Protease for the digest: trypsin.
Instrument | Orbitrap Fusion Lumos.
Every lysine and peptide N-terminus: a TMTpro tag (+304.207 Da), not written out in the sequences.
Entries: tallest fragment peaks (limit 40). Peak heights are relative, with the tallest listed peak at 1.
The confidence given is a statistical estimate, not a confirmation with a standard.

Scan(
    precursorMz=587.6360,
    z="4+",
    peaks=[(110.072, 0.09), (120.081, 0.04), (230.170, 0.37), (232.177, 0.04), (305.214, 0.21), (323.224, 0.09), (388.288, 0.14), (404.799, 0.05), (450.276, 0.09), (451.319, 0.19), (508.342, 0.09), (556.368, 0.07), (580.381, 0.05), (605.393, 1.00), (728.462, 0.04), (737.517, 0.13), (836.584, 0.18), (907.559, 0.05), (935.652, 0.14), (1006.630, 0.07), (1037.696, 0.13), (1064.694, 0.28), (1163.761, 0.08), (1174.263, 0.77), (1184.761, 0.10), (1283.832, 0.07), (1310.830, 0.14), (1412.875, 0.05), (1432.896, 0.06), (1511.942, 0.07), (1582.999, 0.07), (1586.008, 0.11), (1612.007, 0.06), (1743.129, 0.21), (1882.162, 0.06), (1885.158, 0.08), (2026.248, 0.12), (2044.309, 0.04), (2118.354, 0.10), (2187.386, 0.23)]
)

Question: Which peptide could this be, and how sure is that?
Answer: {"KVVEVFKPGK": 0.99}

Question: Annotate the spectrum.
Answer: y3 = 605.393, p 2+ = 1174.263, b4 = 1064.694, b7 = 1743.129, whole tag = 305.214, y1 = 451.319, b2 = 836.584, b3 = 935.652, b6 = 1310.830, b1 = 737.517, y4 = 1037.696, y5 = 1184.761, y2 = 508.342, b5 = 1163.761, y6 = 1283.832, y8 = 1511.942, y7 = 1412.875, internal-FK = 580.381, F immonium = 120.081